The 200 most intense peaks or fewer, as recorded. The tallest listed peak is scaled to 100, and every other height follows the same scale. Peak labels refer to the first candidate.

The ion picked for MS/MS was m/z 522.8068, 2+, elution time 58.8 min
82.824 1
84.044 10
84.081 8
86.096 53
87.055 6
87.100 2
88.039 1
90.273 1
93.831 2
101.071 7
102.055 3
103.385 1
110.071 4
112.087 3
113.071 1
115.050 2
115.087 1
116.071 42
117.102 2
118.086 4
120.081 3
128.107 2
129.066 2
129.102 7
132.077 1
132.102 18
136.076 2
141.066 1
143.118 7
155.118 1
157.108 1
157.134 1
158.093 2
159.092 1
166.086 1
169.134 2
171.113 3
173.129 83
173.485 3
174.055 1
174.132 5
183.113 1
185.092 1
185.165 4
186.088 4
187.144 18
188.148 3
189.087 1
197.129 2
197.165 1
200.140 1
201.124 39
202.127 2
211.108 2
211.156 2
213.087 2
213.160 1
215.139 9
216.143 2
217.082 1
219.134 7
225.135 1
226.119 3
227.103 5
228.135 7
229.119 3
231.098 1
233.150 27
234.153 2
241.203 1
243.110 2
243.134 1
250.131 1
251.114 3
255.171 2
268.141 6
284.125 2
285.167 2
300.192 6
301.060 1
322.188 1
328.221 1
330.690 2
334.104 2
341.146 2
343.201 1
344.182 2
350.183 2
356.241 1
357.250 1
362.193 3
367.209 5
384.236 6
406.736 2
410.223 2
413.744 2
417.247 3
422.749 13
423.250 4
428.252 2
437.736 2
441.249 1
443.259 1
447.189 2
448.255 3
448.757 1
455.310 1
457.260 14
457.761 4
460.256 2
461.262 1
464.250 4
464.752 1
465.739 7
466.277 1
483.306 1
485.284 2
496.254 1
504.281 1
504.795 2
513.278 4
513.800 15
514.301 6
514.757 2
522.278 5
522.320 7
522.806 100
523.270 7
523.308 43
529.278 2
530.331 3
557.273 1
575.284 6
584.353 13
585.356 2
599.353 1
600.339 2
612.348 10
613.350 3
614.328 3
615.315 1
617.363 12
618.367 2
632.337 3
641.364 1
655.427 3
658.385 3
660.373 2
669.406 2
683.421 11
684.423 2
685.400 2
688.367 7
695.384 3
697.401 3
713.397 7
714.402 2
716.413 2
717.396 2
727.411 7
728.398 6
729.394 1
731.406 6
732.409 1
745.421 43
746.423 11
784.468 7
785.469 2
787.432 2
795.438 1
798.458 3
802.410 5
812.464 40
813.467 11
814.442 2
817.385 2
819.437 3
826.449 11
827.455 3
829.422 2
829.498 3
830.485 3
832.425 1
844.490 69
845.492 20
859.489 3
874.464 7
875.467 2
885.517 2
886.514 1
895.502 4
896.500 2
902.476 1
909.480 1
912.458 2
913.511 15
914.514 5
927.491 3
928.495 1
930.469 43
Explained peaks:
immonium E-18: 84.044
immonium L/I: 86.096
immonium L/I iso1: 87.100
immonium Q: 101.071
immonium E: 102.055
immonium R-17: 112.087
y_1: 132.102
a_2: 173.129
a_2 iso1: 174.132
b_2-18: 183.113
int LV-28: 185.165
int VQ-28: 200.140
b_2: 201.124
b_2 iso1: 202.127
int VE-18: 211.108
int ET-18: 213.087
int LV: 213.160
y_2-18: 215.139
y_2-18 iso1: 216.143
int VQ: 228.135
int VE: 229.119
int ET: 231.098
y_2: 233.150
y_2 iso1: 234.153
int QR: 285.167
b_3: 300.192
y_3-18: 344.182
y_3: 362.193
int VQR: 384.236
b_7^2: 406.736
y_7-18^2: 413.744
y_7^2: 422.749
y_7^2 iso1: 423.250
b_4: 428.252
b_8-18^2: 448.255
b_8-18^2 iso1: 448.757
b_8^2: 457.260
b_8^2 iso1: 457.761
int VQRV: 483.306
int QRVE: 513.278
parent-18^2: 513.800
parent-18^2 iso1: 514.301
parent^2: 522.806
parent^2 iso1: 523.308
b_5: 584.353
b_5 iso1: 585.356
y_5-18: 599.353
y_5-17: 600.339
y_5: 617.363
y_5 iso1: 618.367
a_6: 655.427
b_6: 683.421
b_6 iso1: 684.423
y_6-18: 727.411
y_6-17: 728.398
y_6: 745.421
y_6 iso1: 746.423
a_7: 784.468
a_7 iso1: 785.469
b_7-17: 795.438
b_7: 812.464
b_7 iso1: 813.467
y_7: 844.490
y_7 iso1: 845.492
a_8: 885.517
a_8 iso1: 886.514
b_8-18: 895.502
b_8-18 iso1: 896.500
b_8: 913.511
b_8 iso1: 914.514
Shortlist:
* SLVQRVETI (prob. 0.99)
Modified residues: none; Monoisotopic mass: 1043.5975 Da; Cleavages seen: 7 of 8; Protein: Protein ECT2 (ECT2, Q9H8V3); Protein positions: 671-679; Species: Homo sapiens; Order not shown by the fragments: S1-L2
Likely co-fragmented peptide: NALRELETV (2+, m/z 522.79): y_1 118.086, b_2 186.088, y_2 219.134, y_4 461.262, b_6 697.401, b_7 826.449, y_7 859.489, b_8 927.491

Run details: Source species: Homo sapiens. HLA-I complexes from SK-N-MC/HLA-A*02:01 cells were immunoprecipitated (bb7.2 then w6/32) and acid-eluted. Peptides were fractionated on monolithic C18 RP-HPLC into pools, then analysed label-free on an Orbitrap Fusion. Conditions of this sample: run type: fraction series; strain: SK-N-MC expressing HLA-A*02:01; material: cells; health: Ewing sarcoma; treatment: interferon gamma; dose: 100 IU/mL; time: 24 h; extract: HLA class I peptides (bb7.2 immunoprecipitation); fraction: 1. These peptides were analyzed without prior protease digestion. The instrument was Orbitrap Fusion, and the fragmentation method was HCD.